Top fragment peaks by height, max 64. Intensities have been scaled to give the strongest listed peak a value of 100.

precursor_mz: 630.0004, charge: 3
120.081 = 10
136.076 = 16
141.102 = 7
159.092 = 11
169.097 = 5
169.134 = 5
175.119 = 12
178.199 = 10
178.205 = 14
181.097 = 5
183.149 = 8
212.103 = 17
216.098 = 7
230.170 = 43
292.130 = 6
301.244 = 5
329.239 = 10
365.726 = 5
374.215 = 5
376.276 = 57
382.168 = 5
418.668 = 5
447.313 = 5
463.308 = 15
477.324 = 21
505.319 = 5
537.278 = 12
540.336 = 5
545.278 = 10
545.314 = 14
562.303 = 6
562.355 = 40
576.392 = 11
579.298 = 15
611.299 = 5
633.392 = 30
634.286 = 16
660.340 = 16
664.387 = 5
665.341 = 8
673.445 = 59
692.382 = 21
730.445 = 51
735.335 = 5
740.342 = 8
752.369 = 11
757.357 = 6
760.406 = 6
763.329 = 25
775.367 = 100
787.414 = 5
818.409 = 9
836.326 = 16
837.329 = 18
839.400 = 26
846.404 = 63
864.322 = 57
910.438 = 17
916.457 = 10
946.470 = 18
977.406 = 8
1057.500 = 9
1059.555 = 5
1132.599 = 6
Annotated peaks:
| m/z | ion |
|---|---|
| 376.276 | y1 |
| 562.355 | y2 |
| 633.392 | y3 |
| 730.445 | y4 |
| 365.726 | y4++ |
| 329.239 | b1 |
| 545.314 | b3 |
| 660.340 | b4 |
| 775.367 | b5 |
| 846.404 | b6 |
| 1057.500 | b8 |
| 757.357 | b5-H2O |
| 301.244 | a1 |
| 818.409 | a6 |
| 159.092 | imm. W |
| 230.170 | intact tag |
Peptide: [TMT6plex]-VTDDDAPNTPAWK[TMT6plex]
Certainty: 0.99
Alternative assignments: none in contention
Calculated monoisotopic mass: 1886.9780 Da; Precursor mass error: +0.7 ppm; Explained intensity: 44%; Backbone bonds with an ion: 10 of 12; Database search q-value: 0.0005; Protein match: Cadherin-1 (Cdh1, P09803); Organism: Mus musculus; Precursor neutral mass: 1886.979 Da; Order taken from the database: T2-D3, P7-N8

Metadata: This one is from Mus musculus. Recorded for this sample: run type: fraction series; material: liver; genotype: Hlcs floxed; time: 24 h fasted; tmt mix: eGFP-injected control and iCre-injected Hlcs liver knockout; fraction: 14. Proteins were proteolysed with trypsin. Fragmentation was carried out by HCD, with Orbitrap Fusion Lumos as the instrument.